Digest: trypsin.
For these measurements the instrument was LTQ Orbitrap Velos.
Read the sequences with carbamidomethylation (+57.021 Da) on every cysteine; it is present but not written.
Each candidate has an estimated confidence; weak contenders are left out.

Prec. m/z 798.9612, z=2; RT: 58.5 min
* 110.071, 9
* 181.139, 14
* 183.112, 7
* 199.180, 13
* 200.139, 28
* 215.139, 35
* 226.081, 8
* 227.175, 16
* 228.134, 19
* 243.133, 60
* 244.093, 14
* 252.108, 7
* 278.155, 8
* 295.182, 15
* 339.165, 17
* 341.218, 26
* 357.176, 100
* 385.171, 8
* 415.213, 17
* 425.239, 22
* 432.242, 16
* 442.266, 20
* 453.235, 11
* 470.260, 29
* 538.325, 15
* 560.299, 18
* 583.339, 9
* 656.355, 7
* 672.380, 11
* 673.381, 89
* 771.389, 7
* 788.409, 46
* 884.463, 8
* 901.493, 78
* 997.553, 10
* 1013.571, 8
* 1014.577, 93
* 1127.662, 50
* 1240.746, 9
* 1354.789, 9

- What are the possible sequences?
  LENLLLLDLQHNR[Label:13C(6)]
Estimated probability: 0.99
Alternatives: n/a

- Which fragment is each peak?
  imm. H 110.071; y_1+ 181.139; internal LL-CO 199.180; internal NL-CO 200.139; a_2+ 215.139; internal EN-H2O 226.081; internal LL 227.175; internal NL 228.134; b_2+ 243.133; internal EN 244.093; internal HN 252.108; y_2-NH3+ 278.155; y_2+ 295.182; b_3-H2O+ 339.165; internal NLL 341.218; b_3+ 357.176; y_3-NH3+ 415.213; y_3+ 432.242; a_4+ 442.266; b_4-NH3+ 453.235; b_4+ 470.260; y_4+ 560.299; b_5+ 583.339; y_5-NH3+ 656.355; y_5+ 673.381; y_6-NH3+ 771.389; y_6+ 788.409; y_7-NH3+ 884.463; y_7+ 901.493; y_8-NH3+ 997.553; y_8+ 1014.577; y_9+ 1127.662; y_10+ 1240.746; y_11+ 1354.789